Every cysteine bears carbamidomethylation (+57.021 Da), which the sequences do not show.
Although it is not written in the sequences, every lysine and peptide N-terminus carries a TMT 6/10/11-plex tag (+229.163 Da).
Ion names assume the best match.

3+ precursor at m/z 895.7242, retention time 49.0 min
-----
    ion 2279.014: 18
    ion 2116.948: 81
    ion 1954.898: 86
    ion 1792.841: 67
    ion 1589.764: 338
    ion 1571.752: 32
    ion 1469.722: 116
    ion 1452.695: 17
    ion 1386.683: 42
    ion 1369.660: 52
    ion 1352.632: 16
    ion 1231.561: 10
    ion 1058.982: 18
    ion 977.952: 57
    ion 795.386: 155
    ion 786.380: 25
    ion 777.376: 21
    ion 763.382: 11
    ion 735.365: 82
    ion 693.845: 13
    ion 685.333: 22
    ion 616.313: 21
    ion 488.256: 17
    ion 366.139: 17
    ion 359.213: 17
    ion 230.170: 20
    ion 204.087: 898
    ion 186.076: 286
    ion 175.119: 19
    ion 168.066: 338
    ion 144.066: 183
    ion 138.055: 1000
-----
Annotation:
- 138.055: ox HexNAc fragment
- 144.066: ox HexNAc fragment
- 168.066: ox HexNAc-2H2O
- 175.119: y1
- 186.076: ox HexNAc-H2O
- 204.087: ox HexNAc
- 230.170: tag ion
- 359.213: b1
- 366.139: ox HexHexNAc
- 488.256: b2
- 616.313: b3
- 693.845: Y0^2
- 763.382: b4
- 795.386: Y1^2
- 977.952: Y3^2
- 1058.982: Y4^2
- 1386.683: Y0
- 1589.764: Y1
- 1792.841: Y2
- 1954.898: Y3
- 2116.948: Y4
- 2279.014: Y5
Candidates, best first:
- EEQFN[Glycan:HexNAc4Hex3]STFR	very likely
Modifications: an N-glycan of composition HexNAc4Hex3 on N5
Monoisotopic mass: 2684.1538 Da
Error: -1.1 ppm
Explained intensity: 90%
Bonds covered: 5 of 8
Source protein: Immunoglobulin heavy constant gamma 2 (IGHG2, P01859)
Position in protein: 172-180
Species: Homo sapiens
Precursor neutral mass: 2684.151 Da
Order not fixed by the main ion series: N5-F8

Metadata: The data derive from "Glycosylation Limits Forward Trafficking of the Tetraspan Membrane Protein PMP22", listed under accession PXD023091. The sample was sourced from Homo sapiens. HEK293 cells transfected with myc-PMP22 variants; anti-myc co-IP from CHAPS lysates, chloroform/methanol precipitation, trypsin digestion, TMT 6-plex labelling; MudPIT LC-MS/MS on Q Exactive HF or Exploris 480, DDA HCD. Cleaved with trypsin. Precursor fragmentation: HCD.